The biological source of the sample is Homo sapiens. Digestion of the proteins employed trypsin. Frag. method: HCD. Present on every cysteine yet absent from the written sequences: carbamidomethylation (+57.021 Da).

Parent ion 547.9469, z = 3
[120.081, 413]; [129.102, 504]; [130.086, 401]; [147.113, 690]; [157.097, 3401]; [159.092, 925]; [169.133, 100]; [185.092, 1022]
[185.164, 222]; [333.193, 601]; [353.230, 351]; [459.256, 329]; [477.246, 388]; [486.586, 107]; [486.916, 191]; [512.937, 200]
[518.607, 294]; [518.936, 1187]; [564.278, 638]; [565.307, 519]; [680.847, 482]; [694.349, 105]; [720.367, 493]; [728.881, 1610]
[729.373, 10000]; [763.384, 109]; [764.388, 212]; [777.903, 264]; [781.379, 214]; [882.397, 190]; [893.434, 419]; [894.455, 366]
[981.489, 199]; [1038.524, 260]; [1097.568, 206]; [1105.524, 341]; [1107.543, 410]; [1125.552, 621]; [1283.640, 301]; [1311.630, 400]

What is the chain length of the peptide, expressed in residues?
Length: 15 residues.

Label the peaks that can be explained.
{"y13++": 729.373, "a2": 157.097, "y14+++": 518.936, "b2": 185.092, "imm W": 159.092, "y1": 147.113, "y5": 564.278, "y2": 333.193, "internal PVRPN(deam)": 565.307, "y1-H2O": 129.102, "y13-H2O++": 720.367, "y12++": 680.847, "y8": 893.434, "y1-NH3": 130.086, "y4": 477.246, "internal PVR": 353.230, "y10": 1105.524, "y14++": 777.903, "y7": 764.388, "y13+++": 486.586, "internal PVRPN(deam)E": 694.349}

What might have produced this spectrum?
SPPVRPN(deam)ESLSGSWK (prob. 99%)